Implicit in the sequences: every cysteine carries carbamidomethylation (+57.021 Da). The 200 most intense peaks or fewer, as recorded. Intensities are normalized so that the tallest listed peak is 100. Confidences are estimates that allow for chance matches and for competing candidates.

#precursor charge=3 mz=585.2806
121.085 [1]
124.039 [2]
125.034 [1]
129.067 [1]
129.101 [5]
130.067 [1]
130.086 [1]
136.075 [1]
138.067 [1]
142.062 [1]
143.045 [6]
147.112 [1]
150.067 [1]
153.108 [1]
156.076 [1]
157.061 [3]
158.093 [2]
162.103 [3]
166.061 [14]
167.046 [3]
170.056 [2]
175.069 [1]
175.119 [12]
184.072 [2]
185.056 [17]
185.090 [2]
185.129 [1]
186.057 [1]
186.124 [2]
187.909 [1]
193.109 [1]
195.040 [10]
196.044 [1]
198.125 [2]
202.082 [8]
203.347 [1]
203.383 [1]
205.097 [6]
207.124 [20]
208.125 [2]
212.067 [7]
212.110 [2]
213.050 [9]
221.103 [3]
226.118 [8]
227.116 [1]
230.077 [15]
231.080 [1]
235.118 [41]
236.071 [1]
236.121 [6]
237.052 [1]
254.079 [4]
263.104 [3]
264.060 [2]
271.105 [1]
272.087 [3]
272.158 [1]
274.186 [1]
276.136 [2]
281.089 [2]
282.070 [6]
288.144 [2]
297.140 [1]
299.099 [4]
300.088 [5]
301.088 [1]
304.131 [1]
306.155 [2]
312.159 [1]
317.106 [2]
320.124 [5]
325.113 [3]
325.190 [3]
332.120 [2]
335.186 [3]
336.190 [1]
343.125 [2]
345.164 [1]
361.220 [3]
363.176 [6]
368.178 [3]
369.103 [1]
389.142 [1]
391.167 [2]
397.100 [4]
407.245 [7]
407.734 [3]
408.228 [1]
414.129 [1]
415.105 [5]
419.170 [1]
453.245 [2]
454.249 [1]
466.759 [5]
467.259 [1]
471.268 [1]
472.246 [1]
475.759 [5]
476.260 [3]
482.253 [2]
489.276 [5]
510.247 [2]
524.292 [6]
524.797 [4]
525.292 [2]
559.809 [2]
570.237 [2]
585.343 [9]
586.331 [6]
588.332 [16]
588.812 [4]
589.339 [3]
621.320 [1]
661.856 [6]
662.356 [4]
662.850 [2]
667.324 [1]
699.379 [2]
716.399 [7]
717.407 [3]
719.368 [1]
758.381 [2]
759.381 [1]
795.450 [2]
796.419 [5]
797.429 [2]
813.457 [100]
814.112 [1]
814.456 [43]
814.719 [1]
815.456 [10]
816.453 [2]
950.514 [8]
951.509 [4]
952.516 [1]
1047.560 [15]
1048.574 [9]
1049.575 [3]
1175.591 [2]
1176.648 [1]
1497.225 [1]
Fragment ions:
813.457 y7
814.456 y7 isotope
235.118 internal PH
207.124 internal PH-28
230.077 b2
1047.560 y9
175.119 y1
815.456 y7 2nd isotope
213.050 b2-17
950.514 y8
226.118 internal PQ
202.082 a2
212.067 b2-18
716.399 y6
524.292 y9^2
205.097 internal FG
236.121 internal PH isotope
661.856 y12^2
363.176 internal HPQ
475.759 y8^2
320.124 internal DFG
796.419 y7-17
300.088 b3-17
466.759 y8-18^2
489.276 y4
415.105 b4-17
662.356 y12^2 isotope
524.797 y9^2 isotope
299.099 b3-18
951.509 y8 isotope
361.220 y3
476.260 y8^2 isotope
263.104 internal DF
717.407 y6 isotope
453.245 internal PQVQ
158.093 y1-17
699.379 y6-17
306.155 internal APH
795.450 y7-18
816.453 y7 3rd isotope
208.125 internal PH-28 isotope
198.125 internal PQ-28
276.136 internal FGA
559.809 y10^2
797.429 y7-17 isotope
317.106 b3
467.259 y8-18^2 isotope
231.080 b2 isotope
472.246 y4-17
952.516 y8 2nd isotope
471.268 y4-18
454.249 internal PQVQ isotope
274.186 y2
719.368 y13^2
129.067 internal GA
414.129 b4-18
Proposed sequence: DNSDFGAPHPQVQSVR (prob. 99%)
Monoisotopic mass: 1752.8180 Da | Mass error: +1.1 ppm | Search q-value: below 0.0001

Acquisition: The sample material stems from Mus musculus. The study asks how diabetes changes the retinal proteome and O-glycoproteome in mice. Retinas from streptozotocin-induced diabetic and vehicle-treated control mice were taken 12 weeks after injection and analysed by global GeLC-MS/MS proteomics, with a separate O-glycan enriched workflow. Recorded for this sample: strain: C57BL/6J; material: retina; extract: global proteome (no glycan enrichment). For digestion, trypsin was used. Instrument: LTQ Orbitrap Velos (fragmentation by HCD).